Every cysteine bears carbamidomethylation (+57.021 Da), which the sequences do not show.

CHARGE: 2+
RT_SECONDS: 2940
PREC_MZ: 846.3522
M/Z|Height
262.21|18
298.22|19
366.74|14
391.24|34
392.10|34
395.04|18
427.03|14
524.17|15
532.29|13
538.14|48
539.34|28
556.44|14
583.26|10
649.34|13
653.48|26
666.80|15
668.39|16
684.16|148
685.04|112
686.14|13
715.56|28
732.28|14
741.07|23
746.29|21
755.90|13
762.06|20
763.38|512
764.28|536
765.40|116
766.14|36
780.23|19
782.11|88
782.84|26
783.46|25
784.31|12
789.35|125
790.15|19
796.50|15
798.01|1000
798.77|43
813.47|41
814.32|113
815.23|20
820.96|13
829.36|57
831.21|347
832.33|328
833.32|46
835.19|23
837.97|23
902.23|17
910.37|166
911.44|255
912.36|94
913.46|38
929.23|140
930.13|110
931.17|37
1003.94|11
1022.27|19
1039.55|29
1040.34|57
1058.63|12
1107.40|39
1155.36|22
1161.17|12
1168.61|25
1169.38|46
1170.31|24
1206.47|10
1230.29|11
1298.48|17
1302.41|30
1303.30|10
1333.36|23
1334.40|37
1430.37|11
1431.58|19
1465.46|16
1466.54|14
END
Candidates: {"NLS[Phospho]EEEFPQFESR": "very strong"}
Theoretical neutral mass: 1690.6876 Da
Bonds covered: 6 of 12
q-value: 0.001
Protein match: Tudor domain-containing protein 6 (Tdrd6, P61407)
Measured neutral mass: 1690.690 Da
Order taken from the database: L2-E5, P8-Q9, E11-R13
Annotation:
b6-H2O: 764.28
y6: 763.38
b7-H3PO4: 831.21
y7: 910.37
b6-H3PO4: 684.16
b7: 929.23
y12++: 789.35
b6-H2O M+1: 765.40
b6: 782.11
y4: 538.14
y3: 391.24
y8: 1039.55
y6-NH3: 746.29

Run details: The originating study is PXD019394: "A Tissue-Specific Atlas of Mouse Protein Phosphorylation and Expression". The sample material stems from Mus musculus. Sample details: run type: fraction series; material: testis; extract: phosphopeptides, SCX-IMAC enrichment; fraction: 3. enzyme=trypsin. How were the spectra acquired? On LTQ Orbitrap, using CID. The fragment scans are low resolution (about ±0.5 m/z).